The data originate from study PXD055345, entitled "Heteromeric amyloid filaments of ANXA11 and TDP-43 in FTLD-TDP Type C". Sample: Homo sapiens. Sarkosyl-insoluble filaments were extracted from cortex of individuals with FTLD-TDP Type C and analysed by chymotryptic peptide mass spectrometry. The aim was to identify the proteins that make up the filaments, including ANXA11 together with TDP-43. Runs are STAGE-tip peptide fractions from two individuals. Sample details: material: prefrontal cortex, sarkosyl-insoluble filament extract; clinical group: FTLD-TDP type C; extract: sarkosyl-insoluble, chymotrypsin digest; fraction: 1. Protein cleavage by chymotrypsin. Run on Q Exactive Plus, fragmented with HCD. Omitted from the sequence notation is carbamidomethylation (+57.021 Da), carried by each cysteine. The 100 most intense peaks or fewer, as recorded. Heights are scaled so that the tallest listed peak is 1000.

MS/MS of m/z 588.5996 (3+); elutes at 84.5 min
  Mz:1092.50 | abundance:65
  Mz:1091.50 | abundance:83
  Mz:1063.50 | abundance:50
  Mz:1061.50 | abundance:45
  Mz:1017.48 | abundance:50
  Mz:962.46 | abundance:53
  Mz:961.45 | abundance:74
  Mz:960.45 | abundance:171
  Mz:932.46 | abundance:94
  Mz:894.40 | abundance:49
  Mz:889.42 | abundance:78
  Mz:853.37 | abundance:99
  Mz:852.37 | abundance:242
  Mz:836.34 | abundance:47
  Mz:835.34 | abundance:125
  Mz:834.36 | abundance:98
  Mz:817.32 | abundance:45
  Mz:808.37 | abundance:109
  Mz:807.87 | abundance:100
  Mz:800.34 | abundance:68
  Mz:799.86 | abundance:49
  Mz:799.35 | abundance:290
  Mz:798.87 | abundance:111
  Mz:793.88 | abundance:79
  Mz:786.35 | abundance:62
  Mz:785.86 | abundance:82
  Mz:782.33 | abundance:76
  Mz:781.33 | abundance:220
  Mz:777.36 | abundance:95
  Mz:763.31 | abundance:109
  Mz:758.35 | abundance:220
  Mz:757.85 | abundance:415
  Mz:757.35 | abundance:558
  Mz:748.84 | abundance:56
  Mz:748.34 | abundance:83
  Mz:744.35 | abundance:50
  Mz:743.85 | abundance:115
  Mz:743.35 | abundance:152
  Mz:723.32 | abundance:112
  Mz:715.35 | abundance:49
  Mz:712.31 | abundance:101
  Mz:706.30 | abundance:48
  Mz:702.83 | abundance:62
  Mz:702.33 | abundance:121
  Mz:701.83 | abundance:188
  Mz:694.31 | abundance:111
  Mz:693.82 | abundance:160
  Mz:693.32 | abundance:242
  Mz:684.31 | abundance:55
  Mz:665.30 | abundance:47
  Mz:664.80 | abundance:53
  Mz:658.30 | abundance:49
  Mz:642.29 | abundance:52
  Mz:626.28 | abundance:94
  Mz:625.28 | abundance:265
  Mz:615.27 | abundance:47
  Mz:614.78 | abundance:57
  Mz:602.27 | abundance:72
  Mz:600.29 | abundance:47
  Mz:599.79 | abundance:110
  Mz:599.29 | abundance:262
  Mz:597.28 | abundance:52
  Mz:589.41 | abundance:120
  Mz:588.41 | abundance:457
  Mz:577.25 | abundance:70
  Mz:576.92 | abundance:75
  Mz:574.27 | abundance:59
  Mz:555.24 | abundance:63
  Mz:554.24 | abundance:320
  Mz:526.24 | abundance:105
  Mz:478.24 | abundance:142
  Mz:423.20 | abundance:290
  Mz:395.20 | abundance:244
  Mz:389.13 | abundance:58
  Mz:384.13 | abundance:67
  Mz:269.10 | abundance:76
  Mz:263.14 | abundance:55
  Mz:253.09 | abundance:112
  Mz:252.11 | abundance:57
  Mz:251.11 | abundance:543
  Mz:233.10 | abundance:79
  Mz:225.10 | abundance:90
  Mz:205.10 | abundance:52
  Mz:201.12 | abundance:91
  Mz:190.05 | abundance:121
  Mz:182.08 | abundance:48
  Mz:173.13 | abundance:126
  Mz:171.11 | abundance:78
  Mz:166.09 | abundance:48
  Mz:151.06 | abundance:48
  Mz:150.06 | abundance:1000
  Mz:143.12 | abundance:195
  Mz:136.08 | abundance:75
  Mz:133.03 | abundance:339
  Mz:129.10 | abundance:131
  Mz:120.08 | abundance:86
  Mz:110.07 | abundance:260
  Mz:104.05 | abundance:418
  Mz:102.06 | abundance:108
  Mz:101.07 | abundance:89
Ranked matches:
* GLDHMASSIERMGQTM (99%)
Modified residues: none
Chemical formula: C70H118N22O25S3
Theoretical neutral mass: 1762.7801 Da
Matched intensity: 64%
Cleavages seen: 12 of 15
Protein match: Heterogeneous nuclear ribonucleoprotein M (HNRNPM, P52272)
Residues: 461-476
Protein's organism: Homo sapiens
Neutral mass: 1762.777 Da
Cleavage: one end was not made by the enzyme
Matched peaks: 150.06 -> y1; 757.35 -> b14++; 251.11 -> y2; 104.05 -> imm(M); 757.85 -> b14++ 13C; 554.24 -> b5; 423.20 -> b4; 625.28 -> b6; 599.29 -> b11++; 110.07 -> imm(H); 395.20 -> a4; 852.37 -> y7; 693.32 -> b13++; 758.35 -> b14++ 13C2; 781.33 -> b8-H2O; 143.12 -> a2; 693.82 -> b13++ 13C; 173.13 -> SI-CO internal; 835.34 -> y7-NH3; 723.32 -> y6; 253.09 -> DH internal; 798.87 -> b15-H2O++; 599.79 -> b11++ 13C; 808.37 -> b15++ 13C; 102.06 -> imm(E); 526.24 -> a5; 712.31 -> b7; 807.87 -> b15++; 853.37 -> y7 13C; 834.36 -> y7-H2O; 626.28 -> b6 13C; 201.12 -> SI internal; 225.10 -> DH-CO internal; 101.07 -> imm(Q); 748.34 -> b14-H2O++; 233.10 -> y2-H2O; 171.11 -> b2; 782.33 -> b8-H2O 13C; 384.13 -> DHM internal; 555.24 -> b5 13C; 252.11 -> y2 13C; 748.84 -> b14-H2O++ 13C; 684.31 -> b13-H2O++; 664.80 -> b12++; 597.28 -> a6; 894.40 -> b9-H2O; 706.30 -> y6-NH3; 151.06 -> y1 13C; 600.29 -> b11++ 13C2; 836.34 -> y7-NH3 13C; 665.30 -> b12++ 13C